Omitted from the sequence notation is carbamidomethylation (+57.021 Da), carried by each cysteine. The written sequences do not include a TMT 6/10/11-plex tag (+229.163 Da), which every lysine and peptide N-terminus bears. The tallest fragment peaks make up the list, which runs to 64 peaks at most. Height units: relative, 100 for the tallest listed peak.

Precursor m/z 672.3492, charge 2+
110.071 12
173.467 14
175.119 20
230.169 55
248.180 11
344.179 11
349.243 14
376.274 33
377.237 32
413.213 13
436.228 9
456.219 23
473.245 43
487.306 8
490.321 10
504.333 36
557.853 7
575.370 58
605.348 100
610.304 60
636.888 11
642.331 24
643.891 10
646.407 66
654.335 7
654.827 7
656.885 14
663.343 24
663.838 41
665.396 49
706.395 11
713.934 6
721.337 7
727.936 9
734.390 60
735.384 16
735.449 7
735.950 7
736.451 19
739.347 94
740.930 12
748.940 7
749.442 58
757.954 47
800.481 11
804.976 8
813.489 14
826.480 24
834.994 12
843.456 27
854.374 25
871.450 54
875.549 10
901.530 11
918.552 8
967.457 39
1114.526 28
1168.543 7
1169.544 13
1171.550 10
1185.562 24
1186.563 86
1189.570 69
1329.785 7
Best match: FLDEHPGGSR (99%)
Mods: only the fixed ones | Formula: C56[13C]4H91N16[15N]O18 | Precursor mass error: +0.4 ppm | Bonds covered: 6 of 9 | Protein: Putative cytochrome b5 protein (CTHT_0051810, G0SDH6) | Protein's organism: Chaetomium thermophilum | Order taken from the database: P6-S9
Ions assigned:
110.071 12 imm. H
173.467 14 n/a
175.119 20 y1
230.169 55 cleaved tag
248.180 11 n/a
344.179 11 n/a
349.243 14 a1
376.274 33 n/a
377.237 32 b1
413.213 13 n/a
436.228 9 b5++
456.219 23 y5-NH3
473.245 43 y5
487.306 8 n/a
490.321 10 b2
504.333 36 n/a
557.853 7 n/a
575.370 58 n/a
605.348 100 b3
610.304 60 y6
636.888 11 n/a
642.331 24 n/a
643.891 10 n/a
646.407 66 n/a
654.335 7 n/a
654.827 7 n/a
656.885 14 n/a
663.343 24 parent-H2O++
663.838 41 parent-NH3++
665.396 49 n/a
706.395 11 a4
713.934 6 n/a
721.337 7 y7-H2O
727.936 9 n/a
734.390 60 b4
735.384 16 n/a
735.449 7 n/a
735.950 7 n/a
736.451 19 n/a
739.347 94 y7
740.930 12 n/a
748.940 7 n/a
749.442 58 n/a
757.954 47 n/a
800.481 11 n/a
804.976 8 n/a
813.489 14 n/a
826.480 24 n/a
834.994 12 n/a
843.456 27 a5
854.374 25 y8
871.450 54 b5
875.549 10 n/a
901.530 11 n/a
918.552 8 n/a
967.457 39 y9
1114.526 28 n/a
1168.543 7 n/a
1169.544 13 n/a
1171.550 10 n/a
1185.562 24 n/a
1186.563 86 n/a
1189.570 69 n/a
1329.785 7 n/a

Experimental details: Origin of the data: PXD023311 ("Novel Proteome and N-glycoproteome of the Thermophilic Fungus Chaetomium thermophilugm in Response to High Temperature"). Biological source: Thermochaetoides thermophila. Sample details: strain: CGMCC 3.17990; material: mycelium; medium: CCM medium; time: 3 days growth; temperature: 30, 50 and 55 °C mixed in one TMT set; fraction: 11. The protein sample was treated with trypsin for digestion. Fragmentation by HCD; spectra measured on Q Exactive Plus.